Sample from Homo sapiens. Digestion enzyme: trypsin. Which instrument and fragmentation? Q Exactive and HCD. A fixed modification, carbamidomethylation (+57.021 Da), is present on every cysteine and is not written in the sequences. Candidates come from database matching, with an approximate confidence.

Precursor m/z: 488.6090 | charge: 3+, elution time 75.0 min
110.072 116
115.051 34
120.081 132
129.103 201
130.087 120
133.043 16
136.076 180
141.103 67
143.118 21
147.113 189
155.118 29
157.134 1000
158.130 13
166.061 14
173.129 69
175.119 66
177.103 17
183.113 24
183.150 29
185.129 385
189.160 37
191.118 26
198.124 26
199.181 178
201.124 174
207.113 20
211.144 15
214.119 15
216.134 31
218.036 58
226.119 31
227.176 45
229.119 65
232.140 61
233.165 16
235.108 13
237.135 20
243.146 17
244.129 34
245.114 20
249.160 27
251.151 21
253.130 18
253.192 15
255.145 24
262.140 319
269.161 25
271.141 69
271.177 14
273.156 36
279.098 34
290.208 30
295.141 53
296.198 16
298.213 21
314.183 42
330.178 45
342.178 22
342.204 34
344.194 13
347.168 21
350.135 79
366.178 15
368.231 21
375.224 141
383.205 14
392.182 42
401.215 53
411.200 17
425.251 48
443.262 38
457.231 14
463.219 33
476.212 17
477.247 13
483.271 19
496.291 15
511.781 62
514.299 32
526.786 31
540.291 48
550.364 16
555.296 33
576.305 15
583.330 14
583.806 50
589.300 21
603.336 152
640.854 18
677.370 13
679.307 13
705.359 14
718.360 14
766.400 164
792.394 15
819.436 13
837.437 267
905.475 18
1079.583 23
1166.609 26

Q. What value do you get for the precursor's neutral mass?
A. 1462.805 Da, calculated as (m/z − 1.00728) × 3.

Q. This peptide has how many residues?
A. 12 amino acid residues.

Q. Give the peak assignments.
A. 147.113 -> y(1) +K, 262.140 -> y(2) +D, 375.224 -> y(3) +L, 603.336 -> y(5) +DL, 766.400 -> y(6) +Y, 837.437 -> y(7) +A, 1079.583 -> y(8) +K(gg), 540.291 -> y(8)^2, 1166.609 -> y(9) +S, 583.806 -> y(9)^2, 185.129 -> b(2) +AL, 298.213 -> b(3) +L, 129.103 -> y(1)-H2O, 130.087 -> y(1)-NH3, 244.129 -> y(2)-H2O, 245.114 -> y(2)-NH3, 157.134 -> a(2), 173.129 -> int(LS-CO), 183.113 -> int(LS-H2O), 199.181 -> int(LL-CO), 201.124 -> int(LS), 207.113 -> int(AY-CO), 227.176 -> int(LL), 229.119 -> int(DL), 235.108 -> int(AY), 279.098 -> int(YD), 314.183 -> int(K(gg)A), 330.178 -> int(SK(gg)), 342.204 -> int(DLL), 350.135 -> int(AYD), 383.205 -> int(SK(gg)A-H2O), 392.182 -> int(YDL), 401.215 -> int(SK(gg)A), 425.251 -> int(LSK(gg)-H2O), 443.262 -> int(LSK(gg)), 457.231 -> int(DLLD), 463.219 -> int(AYDL), 477.247 -> int(K(gg)AY), 514.299 -> int(LSK(gg)A), 136.076 -> imm(Y)

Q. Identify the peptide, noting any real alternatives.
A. ALLSK(gg)AYDLLDK
Confidence in the match: firm, 99%